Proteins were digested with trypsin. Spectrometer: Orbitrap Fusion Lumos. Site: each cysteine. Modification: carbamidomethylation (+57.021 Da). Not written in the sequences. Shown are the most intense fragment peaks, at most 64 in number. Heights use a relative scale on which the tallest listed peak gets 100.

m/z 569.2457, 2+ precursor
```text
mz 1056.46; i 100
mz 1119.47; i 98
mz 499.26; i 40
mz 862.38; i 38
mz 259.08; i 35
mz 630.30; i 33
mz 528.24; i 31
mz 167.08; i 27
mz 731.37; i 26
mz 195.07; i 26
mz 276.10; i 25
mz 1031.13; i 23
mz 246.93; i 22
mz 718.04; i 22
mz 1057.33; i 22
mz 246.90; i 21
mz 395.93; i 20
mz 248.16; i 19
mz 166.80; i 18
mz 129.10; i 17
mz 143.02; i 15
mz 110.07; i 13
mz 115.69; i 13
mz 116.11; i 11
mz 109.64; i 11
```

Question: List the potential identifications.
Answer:
- QM(+15.99)MTMHNTK: 99%

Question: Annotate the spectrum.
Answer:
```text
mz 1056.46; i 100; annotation ?
mz 1119.47; i 98; annotation ?
mz 499.26; i 40; annotation y4
mz 862.38; i 38; annotation y7
mz 259.08; i 35; annotation b2-NH3
mz 630.30; i 33; annotation y5
mz 528.24; i 31; annotation ?
mz 167.08; i 27; annotation ?
mz 731.37; i 26; annotation ?
mz 195.07; i 26; annotation ?
mz 276.10; i 25; annotation b2
mz 1031.13; i 23; annotation ?
mz 246.93; i 22; annotation ?
mz 718.04; i 22; annotation ?
mz 1057.33; i 22; annotation ?
mz 246.90; i 21; annotation ?
mz 395.93; i 20; annotation ?
mz 248.16; i 19; annotation y2
mz 166.80; i 18; annotation ?
mz 129.10; i 17; annotation y1-H2O
mz 143.02; i 15; annotation ?
mz 110.07; i 13; annotation imm(H)
mz 115.69; i 13; annotation ?
mz 116.11; i 11; annotation ?
mz 109.64; i 11; annotation ?
```

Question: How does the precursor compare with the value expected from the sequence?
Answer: Since the calculated m/z is 569.2461, the error works out to -0.7 ppm.

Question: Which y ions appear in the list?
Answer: y2, y4, y5 and y7.

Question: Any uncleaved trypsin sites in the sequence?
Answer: No site was missed.

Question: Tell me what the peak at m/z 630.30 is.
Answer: m/z 630.30: y5, the last 5 residues (MHNTK), charge 1+.